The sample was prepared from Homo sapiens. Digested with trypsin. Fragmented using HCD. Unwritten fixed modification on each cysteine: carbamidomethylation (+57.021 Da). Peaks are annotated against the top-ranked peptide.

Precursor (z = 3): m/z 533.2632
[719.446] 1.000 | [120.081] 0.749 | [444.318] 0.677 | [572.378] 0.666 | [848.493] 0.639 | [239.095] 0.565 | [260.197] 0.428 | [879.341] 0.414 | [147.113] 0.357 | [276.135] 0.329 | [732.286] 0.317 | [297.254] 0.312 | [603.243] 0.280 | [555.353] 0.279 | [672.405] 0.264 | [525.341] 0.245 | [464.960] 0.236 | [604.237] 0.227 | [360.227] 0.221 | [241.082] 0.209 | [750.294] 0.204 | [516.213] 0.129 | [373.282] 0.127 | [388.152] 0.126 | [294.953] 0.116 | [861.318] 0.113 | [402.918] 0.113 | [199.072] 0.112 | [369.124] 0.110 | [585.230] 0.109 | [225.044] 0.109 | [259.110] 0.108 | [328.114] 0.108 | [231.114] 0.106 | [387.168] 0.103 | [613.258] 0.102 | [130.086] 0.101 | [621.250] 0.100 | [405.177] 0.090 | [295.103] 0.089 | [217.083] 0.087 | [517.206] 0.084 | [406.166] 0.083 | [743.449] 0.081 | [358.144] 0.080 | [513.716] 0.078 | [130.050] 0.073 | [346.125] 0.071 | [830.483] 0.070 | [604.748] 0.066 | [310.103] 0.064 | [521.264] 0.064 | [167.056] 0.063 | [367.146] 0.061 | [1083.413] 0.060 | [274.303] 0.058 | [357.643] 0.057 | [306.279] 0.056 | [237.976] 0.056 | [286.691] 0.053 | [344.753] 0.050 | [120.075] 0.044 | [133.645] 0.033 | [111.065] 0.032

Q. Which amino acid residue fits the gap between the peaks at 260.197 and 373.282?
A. Observed 113.085, residue mass 113.084, matched to leucine or isoleucine (L/I).

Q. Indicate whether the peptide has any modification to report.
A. None.

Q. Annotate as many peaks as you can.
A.
147.113  y1
260.197  y2
373.282  y3
444.318  y4
572.378  y5
286.691  y5 2+
719.446  y6
360.227  y6 2+
848.493  y7
276.135  b2
405.177  b3
621.250  b5
750.294  b6
879.341  b7
130.086  y1-NH3
555.353  y5-NH3
830.483  y7-H2O
259.110  b2-NH3
387.168  b3-H2O
388.152  b3-NH3
516.213  b4-H2O
603.243  b5-H2O
732.286  b6-H2O
199.072  int. ES-H2O
217.083  int. ES
328.114  int. EES-H2O
346.125  int. EES
120.081  imm(F)

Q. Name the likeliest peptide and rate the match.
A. QFEESEEFQALLK
P(correct): 0.99

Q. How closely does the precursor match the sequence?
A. Against the calculated m/z of 533.2630, the error is +0.4 ppm.